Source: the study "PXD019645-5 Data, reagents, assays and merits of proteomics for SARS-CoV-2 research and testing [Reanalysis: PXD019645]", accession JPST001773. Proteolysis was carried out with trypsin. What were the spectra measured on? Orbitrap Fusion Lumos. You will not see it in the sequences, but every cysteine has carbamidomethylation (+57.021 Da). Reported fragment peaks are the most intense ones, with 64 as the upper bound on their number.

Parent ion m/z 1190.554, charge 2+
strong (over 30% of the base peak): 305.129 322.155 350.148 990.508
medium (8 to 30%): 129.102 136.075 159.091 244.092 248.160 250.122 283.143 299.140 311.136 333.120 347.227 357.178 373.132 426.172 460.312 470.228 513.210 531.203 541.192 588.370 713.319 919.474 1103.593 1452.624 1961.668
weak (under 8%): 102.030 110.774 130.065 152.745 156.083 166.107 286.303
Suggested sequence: WYYFDDSNVSLASEDQIVTK
Confidence: 0.90
Mods: none; Calculated mass: 2379.0907 Da; Matched intensity: 69%; Cleavages seen: 9 of 19; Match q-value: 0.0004; Order not shown by the fragments: W1-Y2, F4-S10, S13-D15, T19-K20
Assigned peaks:
- 129.102: y1-H2O
- 136.075: Y immonium
- 159.091: W immonium
- 244.092: internal DQ
- 248.160: y2
- 283.143: internal YF-CO
- 311.136: internal YF
- 322.155: a2
- 347.227: y3
- 350.148: b2
- 357.178: internal DQI
- 373.132: internal EDQ
- 460.312: y4
- 513.210: b3
- 541.192: internal YFDD
- 588.370: y5
- 919.474: y8
- 990.508: y9
- 1103.593: y10